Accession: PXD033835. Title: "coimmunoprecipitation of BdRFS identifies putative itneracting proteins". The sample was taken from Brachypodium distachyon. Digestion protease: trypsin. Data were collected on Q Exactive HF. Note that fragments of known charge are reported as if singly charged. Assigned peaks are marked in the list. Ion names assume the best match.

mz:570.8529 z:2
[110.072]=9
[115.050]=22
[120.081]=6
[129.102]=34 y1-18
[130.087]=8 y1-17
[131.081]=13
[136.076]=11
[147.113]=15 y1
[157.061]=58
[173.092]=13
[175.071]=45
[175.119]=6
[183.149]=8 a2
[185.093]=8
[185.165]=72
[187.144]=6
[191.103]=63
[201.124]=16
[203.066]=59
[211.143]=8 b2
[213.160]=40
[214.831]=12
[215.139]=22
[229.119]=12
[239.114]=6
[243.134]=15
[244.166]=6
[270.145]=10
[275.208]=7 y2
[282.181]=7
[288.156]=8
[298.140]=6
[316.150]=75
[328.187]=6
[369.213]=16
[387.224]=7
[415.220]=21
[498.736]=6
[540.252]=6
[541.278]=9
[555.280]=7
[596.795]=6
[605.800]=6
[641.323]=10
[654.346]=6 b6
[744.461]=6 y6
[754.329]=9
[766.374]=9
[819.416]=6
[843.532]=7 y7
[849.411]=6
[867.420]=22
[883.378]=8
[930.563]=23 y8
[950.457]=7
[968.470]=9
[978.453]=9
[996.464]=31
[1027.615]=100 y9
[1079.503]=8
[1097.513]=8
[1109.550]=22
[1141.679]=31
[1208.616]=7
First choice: IPSVQELVKK
How sure: 99%
Modified residues: none; Calculated mass: 1139.6914 Da; Mass error: -0.1 ppm; Observed mass: 1139.691 Da; Order not fixed by the main ion series: Q5-E6, L7-V8